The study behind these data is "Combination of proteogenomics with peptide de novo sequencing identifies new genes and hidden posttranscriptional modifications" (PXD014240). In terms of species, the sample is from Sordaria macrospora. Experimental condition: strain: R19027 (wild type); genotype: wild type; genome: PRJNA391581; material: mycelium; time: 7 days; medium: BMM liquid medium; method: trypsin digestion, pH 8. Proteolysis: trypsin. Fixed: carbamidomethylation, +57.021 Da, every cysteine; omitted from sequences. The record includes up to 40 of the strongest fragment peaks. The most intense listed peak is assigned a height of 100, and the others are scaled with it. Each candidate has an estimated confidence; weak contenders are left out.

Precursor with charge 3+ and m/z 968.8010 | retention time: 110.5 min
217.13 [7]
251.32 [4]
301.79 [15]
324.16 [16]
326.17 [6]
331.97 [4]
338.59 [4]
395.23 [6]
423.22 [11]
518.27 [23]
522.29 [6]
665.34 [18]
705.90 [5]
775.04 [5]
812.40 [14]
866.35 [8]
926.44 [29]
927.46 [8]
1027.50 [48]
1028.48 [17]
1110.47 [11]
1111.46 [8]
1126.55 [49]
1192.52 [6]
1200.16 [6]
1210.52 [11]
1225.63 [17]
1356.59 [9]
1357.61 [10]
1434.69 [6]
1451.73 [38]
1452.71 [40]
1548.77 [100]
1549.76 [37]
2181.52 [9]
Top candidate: AGFSETESGPFVFPPEVVTNFFSQQR (confidence 0.90)
PTMs: none
Chemical formula: C134H190N32O41
Calculated mass: 2903.3766 Da
Precursor error: +1.6 ppm
Bonds covered: 11 of 25
Neutral mass: 2903.381 Da
Stretches of unproven order: A1-G9, P10-F11, V12-F13, P15-E16, S23-R26
Annotation: 518.27 [y4]; 665.34 [y5]; 812.40 [y6]; 926.44 [y7]; 1027.50 [y8]; 1126.55 [y9]; 1225.63 [y10]; 1451.73 [y12]; 1548.77 [y13]; 866.35 [b9]; 1110.47 [b11]; 1356.59 [b13]; 1434.69 [y12-NH3]; 324.16 [int PPE]; 326.17 [int PEV]; 423.22 [int PPEV]; 522.29 [int PPEVV]